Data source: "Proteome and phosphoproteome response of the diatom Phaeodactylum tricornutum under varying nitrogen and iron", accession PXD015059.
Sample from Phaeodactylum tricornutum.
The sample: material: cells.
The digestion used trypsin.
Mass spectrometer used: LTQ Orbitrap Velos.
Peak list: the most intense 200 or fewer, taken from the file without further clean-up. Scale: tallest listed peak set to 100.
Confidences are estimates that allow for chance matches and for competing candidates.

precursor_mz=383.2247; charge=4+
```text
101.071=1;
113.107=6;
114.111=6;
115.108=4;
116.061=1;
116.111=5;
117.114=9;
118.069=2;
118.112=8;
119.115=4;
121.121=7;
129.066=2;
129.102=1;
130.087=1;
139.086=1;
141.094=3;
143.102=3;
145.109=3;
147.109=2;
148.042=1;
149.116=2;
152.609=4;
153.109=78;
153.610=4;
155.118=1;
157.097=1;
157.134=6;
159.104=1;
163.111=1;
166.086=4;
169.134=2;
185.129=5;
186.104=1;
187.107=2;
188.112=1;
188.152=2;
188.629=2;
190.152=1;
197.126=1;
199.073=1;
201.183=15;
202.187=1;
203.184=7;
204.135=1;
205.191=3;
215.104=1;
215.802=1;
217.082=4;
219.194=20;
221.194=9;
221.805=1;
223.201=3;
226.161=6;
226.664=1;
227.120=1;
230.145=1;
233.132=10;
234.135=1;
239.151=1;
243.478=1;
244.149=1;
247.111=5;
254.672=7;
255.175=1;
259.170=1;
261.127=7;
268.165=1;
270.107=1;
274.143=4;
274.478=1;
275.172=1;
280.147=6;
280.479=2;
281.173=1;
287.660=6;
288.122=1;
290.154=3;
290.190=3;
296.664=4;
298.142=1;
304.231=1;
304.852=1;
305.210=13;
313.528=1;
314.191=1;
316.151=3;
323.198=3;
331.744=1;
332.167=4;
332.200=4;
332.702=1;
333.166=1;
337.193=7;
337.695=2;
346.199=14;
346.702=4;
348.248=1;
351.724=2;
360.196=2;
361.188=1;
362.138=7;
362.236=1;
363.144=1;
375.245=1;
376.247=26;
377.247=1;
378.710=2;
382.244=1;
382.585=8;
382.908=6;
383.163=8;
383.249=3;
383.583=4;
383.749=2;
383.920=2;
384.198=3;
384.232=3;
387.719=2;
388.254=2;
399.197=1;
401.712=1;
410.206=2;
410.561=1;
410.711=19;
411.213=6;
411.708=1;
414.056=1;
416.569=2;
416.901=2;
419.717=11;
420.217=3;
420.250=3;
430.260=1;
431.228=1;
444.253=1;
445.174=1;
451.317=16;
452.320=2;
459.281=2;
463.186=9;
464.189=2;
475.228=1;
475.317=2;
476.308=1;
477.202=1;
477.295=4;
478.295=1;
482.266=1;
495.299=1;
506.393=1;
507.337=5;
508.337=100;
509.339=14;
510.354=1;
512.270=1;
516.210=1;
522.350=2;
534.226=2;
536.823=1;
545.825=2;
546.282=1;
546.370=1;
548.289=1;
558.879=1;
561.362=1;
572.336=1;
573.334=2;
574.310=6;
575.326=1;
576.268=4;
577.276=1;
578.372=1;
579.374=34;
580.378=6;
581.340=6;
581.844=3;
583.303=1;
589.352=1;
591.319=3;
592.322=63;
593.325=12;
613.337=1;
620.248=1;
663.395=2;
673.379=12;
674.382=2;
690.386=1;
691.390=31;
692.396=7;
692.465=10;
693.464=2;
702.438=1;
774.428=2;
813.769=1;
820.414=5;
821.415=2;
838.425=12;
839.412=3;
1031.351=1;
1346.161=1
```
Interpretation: [+304.2054]-ATDVM[+15.9949]LAGK[+304.2054]
Match confidence: 0.99
Modifications: an iTRAQ 8-plex tag on the N-terminus, oxidation on M5 and an iTRAQ 8-plex tag on K9; Calculated mass: 1528.8744 Da; Mass error: -3.1 ppm; Protein's organism: Phaeodactylum tricornutum; Precursor neutral mass: 1528.870 Da
Assigned peaks:
  101.07 int. AG-CO
  113.11 tag reporter
  114.11 tag reporter
  115.11 tag reporter
  116.11 tag reporter
  117.11 tag reporter
  118.11 tag reporter
  119.12 tag reporter
  121.12 tag reporter
  129.07 int. AG
  157.13 int. LA-CO
  185.13 int. LA
  217.08 int. TD
  226.16 y1^2
  226.66 y1^2 isotope
  233.13 int. M[+15.9949]L-CO
  234.14 int. M[+15.9949]L-CO isotope
  247.11 int. VM[+15.9949]
  254.67 y2^2
  255.18 y2^2 isotope
  261.13 int. M[+15.9949]L
  290.19 y3^2
  305.21 whole tag
  316.15 int. TDV
  360.20 int. VM[+15.9949]L
  362.14 int. DVM[+15.9949]
  363.14 int. DVM[+15.9949] isotope
  376.25 b1
  377.25 b1 isotope
  388.25 y5-CH4SO^2
  420.25 y5^2
  431.23 int. VM[+15.9949]LA
  451.32 y1
  452.32 y1 isotope
  459.28 b2-H2O
  463.19 int. TDVM[+15.9949]
  464.19 int. TDVM[+15.9949] isotope
  477.30 b2
  478.30 b2 isotope
  508.34 y2
  509.34 y2 isotope
  561.36 y3-H2O
  574.31 b3-H2O
  579.37 y3
  580.38 y3 isotope
  592.32 b3
  593.33 b3 isotope
  663.40 a4
  673.38 b4-H2O
  674.38 b4-H2O isotope
  691.39 b4
  692.40 b4 isotope
  774.43 b5-CH4SO
  820.41 b5-H2O
  821.42 b5-H2O isotope
  838.43 b5